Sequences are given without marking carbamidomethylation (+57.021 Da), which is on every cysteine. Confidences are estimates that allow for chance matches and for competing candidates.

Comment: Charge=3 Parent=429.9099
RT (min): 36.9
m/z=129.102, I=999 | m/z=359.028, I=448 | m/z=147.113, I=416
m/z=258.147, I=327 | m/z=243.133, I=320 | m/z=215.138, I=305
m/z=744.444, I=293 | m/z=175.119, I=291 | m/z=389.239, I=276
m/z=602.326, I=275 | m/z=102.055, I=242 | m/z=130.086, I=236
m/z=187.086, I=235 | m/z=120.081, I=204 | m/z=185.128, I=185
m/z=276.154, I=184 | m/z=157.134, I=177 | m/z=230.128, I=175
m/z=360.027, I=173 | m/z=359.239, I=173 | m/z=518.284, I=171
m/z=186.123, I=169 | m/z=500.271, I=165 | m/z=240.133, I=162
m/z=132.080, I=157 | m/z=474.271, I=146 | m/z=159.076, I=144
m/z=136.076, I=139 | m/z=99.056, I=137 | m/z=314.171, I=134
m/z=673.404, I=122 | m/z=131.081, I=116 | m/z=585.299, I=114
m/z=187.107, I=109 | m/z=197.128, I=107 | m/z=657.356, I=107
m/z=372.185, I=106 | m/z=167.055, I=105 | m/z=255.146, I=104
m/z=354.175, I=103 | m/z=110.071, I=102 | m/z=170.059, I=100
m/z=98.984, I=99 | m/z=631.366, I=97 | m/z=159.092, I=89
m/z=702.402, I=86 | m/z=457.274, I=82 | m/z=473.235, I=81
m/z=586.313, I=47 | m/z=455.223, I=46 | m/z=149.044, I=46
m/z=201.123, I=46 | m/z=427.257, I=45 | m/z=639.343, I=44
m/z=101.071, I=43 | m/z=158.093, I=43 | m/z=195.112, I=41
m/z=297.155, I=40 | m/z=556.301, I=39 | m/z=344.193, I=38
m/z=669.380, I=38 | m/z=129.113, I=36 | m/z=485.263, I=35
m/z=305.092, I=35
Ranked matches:
* TGGKELALELEK, confident
Monoisotopic mass: 1286.7082 Da
Precursor mass error: -0.2 ppm
Explained intensity: 42%
Precursor neutral mass: 1286.708 Da
Order taken from the database: T1-G2, G3-K4
Annotation: 102.055 imm. E, 129.102 y1-H2O, 130.086 y1-NH3, 131.081 a2, 147.113 y1, 159.076 b2, 258.147 y2-H2O, 276.154 y2, 314.171 internal ELA, 344.193 b4, 372.185 internal GGKE, 389.239 y3, 427.257 internal ELAL, 455.223 b5-H2O, 473.235 b5, 485.263 internal LELE, 500.271 y4-H2O, 518.284 y4, 586.313 b6, 631.366 y5, 639.343 b7-H2O, 657.356 b7, 702.402 y6

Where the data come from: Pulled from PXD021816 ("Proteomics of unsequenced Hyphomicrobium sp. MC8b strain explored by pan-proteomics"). Source organism: Hyphomicrobium sp. MC8b. The protein sample was treated with trypsin for digestion. The instrument used was Q Exactive HF.